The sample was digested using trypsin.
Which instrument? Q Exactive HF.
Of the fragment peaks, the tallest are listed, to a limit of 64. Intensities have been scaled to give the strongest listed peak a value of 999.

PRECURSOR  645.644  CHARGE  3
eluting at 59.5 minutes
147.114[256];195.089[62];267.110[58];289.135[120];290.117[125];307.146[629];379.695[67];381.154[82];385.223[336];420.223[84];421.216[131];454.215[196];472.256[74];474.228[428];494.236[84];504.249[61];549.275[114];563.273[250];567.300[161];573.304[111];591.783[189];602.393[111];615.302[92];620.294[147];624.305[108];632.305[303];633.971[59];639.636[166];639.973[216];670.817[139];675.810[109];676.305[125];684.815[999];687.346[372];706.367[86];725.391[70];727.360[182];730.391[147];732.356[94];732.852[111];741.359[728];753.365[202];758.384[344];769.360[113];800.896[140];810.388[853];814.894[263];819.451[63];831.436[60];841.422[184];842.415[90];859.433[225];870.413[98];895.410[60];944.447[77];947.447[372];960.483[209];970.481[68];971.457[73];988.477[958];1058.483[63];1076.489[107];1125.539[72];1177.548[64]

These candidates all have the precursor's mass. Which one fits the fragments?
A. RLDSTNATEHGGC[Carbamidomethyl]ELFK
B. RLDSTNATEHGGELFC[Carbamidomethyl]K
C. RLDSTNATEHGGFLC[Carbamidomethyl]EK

Choose B, RLDSTNATEHGGELFC[Carbamidomethyl]K. Match counts for b and y ions: 19 for A, 25 for B and 20 for C.

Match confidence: 0.99
Ions assigned: y1 147.114, HG internal 195.089, EH internal 267.110, y2-H2O 289.135, y2-NH3 290.117, y2 307.146, b7^2 379.695, EHGG internal 381.154, b3 385.223, b8-H2O^2 421.216, y3 454.215, b4 472.256, y8^2 474.228, b10^2 563.273, y4 567.300, b5 573.304, b11^2 591.783, b12^2 620.294, p-H2O^3 639.636, p-NH3^3 639.973, b13-H2O^2 675.810, b13-NH3^2 676.305, b13^2 684.815, b6 687.346, a7 730.391, b14-H2O^2 732.356, b14-NH3^2 732.852, b14^2 741.359, y6 753.365, b7 758.384, y7 810.388, b15^2 814.894, a8 831.436, b8-H2O 841.422, b8-NH3 842.415, b8 859.433, y8 947.447, a9 960.483, b9-NH3 971.457, b9 988.477, y9-H2O 1058.483, y9 1076.489, b10 1125.539, y10 1177.548